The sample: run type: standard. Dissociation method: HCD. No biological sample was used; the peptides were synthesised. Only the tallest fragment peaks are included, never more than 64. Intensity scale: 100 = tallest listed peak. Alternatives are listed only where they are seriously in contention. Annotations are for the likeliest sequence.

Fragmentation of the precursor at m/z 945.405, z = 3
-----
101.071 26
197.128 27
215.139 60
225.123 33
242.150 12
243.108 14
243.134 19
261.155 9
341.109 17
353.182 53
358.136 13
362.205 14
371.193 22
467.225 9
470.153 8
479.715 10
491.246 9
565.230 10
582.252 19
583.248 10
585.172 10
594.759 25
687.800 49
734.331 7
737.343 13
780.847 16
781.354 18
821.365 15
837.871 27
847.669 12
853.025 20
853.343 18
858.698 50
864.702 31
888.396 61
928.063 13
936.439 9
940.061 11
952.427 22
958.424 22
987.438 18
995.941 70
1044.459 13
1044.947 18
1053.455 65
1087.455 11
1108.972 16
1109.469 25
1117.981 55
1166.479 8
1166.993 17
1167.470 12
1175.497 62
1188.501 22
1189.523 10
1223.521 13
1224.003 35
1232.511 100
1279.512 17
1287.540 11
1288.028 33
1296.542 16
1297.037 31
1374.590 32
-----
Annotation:
y(2)	261.155
y(3)	362.205
y(4)	491.246
y(6)	734.331
y(7)	821.365
y(8)	958.424
y(8)++	479.715
y(9)	1087.455
y(10)	1188.501
y(10)++	594.759
y(11)	1374.590
y(11)++	687.800
y(12)++	737.343
y(13)++	780.847
y(14)++	837.871
y(15)++	888.396
y(16)++	952.427
y(17)++	995.941
y(18)++	1053.455
y(19)++	1117.981
y(20)++	1175.497
y(21)++	1232.511
y(22)++	1296.542
y(22)+++	864.702
b(2)	243.134
b(3)	371.193
b(22)++	1287.540
y(17)-NH3++	987.438
y(18)-H2O++	1044.459
y(18)-NH3++	1044.947
y(19)-H2O++	1108.972
y(19)-NH3++	1109.469
y(20)-H2O++	1166.479
y(21)-NH3++	1224.003
y(22)-NH3++	1288.028
b(2)-H2O	225.123
b(3)-H2O	353.182
b(4)-H2O	467.225
b(5)-H2O	582.252
a(2)	215.139
internal IQ	242.150
internal QN	243.108
internal QND	358.136
immonium Q	101.071
y(13)++ 13C	781.354
y(22)++ 13C	1297.037
Possible identities:
#1 EIQNDEDSQTNSVWTEHSNEETNK (99%)
Modifications: none
Chemical formula: C114H172N34O51
Matched intensity: 82%